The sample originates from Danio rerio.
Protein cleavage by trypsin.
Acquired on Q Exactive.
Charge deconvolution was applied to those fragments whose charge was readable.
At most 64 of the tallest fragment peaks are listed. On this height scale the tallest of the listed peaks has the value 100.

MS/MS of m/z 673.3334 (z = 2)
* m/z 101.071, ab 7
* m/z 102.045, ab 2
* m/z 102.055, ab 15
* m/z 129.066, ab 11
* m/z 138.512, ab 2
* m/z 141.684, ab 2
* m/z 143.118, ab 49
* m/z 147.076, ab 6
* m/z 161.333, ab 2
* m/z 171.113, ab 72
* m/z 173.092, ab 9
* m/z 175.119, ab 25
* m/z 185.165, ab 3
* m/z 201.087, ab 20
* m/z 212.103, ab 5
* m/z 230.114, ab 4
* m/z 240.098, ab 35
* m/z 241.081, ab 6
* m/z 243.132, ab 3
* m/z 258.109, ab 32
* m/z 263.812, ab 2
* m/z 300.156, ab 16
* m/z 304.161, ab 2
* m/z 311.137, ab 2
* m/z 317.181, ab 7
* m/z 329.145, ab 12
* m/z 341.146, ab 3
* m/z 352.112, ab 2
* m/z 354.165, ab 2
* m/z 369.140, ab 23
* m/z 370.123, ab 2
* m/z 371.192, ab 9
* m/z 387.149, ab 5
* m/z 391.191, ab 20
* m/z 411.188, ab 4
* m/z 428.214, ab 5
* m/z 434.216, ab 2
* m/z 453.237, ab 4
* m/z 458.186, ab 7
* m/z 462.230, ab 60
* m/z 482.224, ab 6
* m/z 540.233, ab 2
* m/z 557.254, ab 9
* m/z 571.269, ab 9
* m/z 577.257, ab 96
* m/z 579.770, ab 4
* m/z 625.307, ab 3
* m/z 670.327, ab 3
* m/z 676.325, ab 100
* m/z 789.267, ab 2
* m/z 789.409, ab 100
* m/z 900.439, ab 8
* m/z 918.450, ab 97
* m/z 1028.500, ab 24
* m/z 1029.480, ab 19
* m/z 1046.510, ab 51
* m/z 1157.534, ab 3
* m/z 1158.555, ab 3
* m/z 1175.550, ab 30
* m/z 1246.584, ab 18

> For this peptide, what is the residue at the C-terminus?
It is arginine (R).

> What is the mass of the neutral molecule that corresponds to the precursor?
In daltons, 1344.652, from (m/z − 1.00728) × 2.

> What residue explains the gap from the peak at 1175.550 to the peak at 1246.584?
The spacing comes out at 71.034. That corresponds to alanine (A), residue mass 71.037.

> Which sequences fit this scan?
VAEQELVDASER
Confidence in the match: confident

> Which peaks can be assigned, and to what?
175.119 is y1 | 304.161 is y2 | 391.191 is y3 | 462.230 is y4 | 577.257 is y5 | 676.325 is y6 | 789.409 is y7 | 918.450 is y8 | 1046.510 is y9 | 1175.550 is y10 | 1246.584 is y11 | 171.113 is b2 | 300.156 is b3 | 428.214 is b4 | 557.254 is b5 | 900.439 is y8-H2O | 1028.500 is y9-H2O | 1029.480 is y9-NH3 | 1157.534 is y10-H2O | 579.770 is y10-NH3(2+) | 411.188 is b4-NH3 | 540.233 is b5-NH3 | 143.118 is a2 | 173.092 is int(AE-CO) | 201.087 is int(AE) | 230.114 is int(EQ-CO) | 240.098 is int(EQ-H2O) | 243.132 is int(EL) | 258.109 is int(EQ) | 311.137 is int(AEQ-H2O) | 329.145 is int(AEQ) | 369.140 is int(EQE-H2O) | 371.192 is int(QEL) | 387.149 is int(EQE) | 458.186 is int(AEQE) | 101.071 is imm(Q) | 102.055 is imm(E)

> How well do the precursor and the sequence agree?
Error in ppm: +0.1 (calculated m/z 673.3333).

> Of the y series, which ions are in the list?
y1, y2, y3, y4, y5, y6, y7, y8, y9, y10 and y11.